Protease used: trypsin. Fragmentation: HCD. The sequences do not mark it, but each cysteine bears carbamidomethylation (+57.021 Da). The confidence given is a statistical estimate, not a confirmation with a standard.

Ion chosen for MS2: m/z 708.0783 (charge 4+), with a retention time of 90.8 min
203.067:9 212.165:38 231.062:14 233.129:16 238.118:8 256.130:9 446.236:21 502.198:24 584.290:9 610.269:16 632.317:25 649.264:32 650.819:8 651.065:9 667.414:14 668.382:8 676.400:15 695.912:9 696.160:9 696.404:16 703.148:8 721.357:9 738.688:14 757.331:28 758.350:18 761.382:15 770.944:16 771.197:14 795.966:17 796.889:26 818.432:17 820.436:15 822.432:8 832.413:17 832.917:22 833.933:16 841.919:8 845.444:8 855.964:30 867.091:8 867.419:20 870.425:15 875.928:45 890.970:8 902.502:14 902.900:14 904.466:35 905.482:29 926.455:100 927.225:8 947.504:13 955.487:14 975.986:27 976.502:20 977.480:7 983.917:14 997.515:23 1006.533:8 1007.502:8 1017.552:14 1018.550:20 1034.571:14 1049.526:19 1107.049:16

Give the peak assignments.
610.269 → y5
757.331 → y6
870.425 → y7
761.382 → y12²⁺
796.889 → y13²⁺
832.413 → y14²⁺
875.928 → y15²⁺
584.290 → y15³⁺
926.455 → y16²⁺
975.986 → y17²⁺
1049.526 → y18²⁺
1107.049 → y19²⁺
867.091 → y23³⁺
231.062 → b2
867.419 → y15-NH3²⁺
902.900 → b17-H2O²⁺
203.067 → a2
238.118 → internal PSA-H2O
256.130 → internal PSA
502.198 → internal PSAMD
649.264 → internal PSAMDF
832.917 → y14²⁺+i

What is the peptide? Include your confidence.
DDPSAMDFVTSAANLRMHIFSMNMK
Certainty: near certain, 99%

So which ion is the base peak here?
The peak at m/z 926.455 is assigned to y16²⁺, which represents the last 16 residues (TSAANLRMHIFSMNMK), charge 2+.

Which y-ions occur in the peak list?
y5, y6, y7, y12, y13, y14, y15, y16, y17, y18, y19 and y23.

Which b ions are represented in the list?
b2.